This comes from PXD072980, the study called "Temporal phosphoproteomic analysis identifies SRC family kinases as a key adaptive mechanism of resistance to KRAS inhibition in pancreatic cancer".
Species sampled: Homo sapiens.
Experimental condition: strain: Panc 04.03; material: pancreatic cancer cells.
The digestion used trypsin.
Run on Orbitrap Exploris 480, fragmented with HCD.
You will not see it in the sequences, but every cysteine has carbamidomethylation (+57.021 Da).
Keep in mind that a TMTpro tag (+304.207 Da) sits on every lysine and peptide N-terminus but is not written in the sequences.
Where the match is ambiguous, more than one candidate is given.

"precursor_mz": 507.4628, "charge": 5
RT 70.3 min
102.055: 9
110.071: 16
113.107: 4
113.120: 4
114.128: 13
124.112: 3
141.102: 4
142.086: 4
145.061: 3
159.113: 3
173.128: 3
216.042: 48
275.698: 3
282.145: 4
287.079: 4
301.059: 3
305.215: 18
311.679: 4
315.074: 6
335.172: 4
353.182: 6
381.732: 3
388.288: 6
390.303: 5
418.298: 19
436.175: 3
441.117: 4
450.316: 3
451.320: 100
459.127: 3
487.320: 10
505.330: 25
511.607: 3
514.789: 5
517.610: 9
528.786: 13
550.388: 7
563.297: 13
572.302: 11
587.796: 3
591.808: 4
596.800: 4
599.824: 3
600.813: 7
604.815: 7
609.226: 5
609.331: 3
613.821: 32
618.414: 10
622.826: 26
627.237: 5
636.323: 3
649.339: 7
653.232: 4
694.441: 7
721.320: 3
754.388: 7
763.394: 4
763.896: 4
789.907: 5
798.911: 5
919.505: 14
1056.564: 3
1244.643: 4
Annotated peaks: y1 (451.32) | y2 (550.39) | y2++ (275.70) | y4 (694.44) | y8++ (596.80) | b1 (418.30) | b2 (505.33) | b3 (618.41) | b6 (919.51) | b7 (1056.56) | b7++ (528.79) | b8++ (572.30) | b9 (1244.64) | b9++ (622.83) | b12++ (763.39) | b13++ (798.91) | y8-H2O++ (587.80) | y9-H2O++ (636.32) | b2-H2O (487.32) | b8-H2O++ (563.30) | b9-H2O++ (613.82) | b12-H2O++ (754.39) | b13-H2O++ (789.91) | a1 (390.30) | int. GS (145.06) | int. PPS (282.15) | int. AY(+79.97)-CO (287.08) | int. Y(+79.97)G (301.06) | int. AY(+79.97) (315.07) | int. PPSA (353.18) | int. SAY(+79.97)G (459.13) | int. PPSAY(+79.97)G (653.23) | Imm-E (102.06) | Imm-H (110.07) | Imm-Y(ph) (216.04) | whole tag (305.22) | b12++ iso1 (763.90)
Possible sequences:
1) LSLEGDHSTPPSAY(+79.97)GSVK 0.95
Chemical formula: C96[13C]14H176N23[15N]4O38P; Monoisotopic mass: 2532.2758 Da; Matched intensity: 78%; Bond coverage: 13 of 17; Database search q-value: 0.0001; Observed mass: 2532.278 Da; Residues the ladder does not order: E4-D6, P11-S12, G15-S16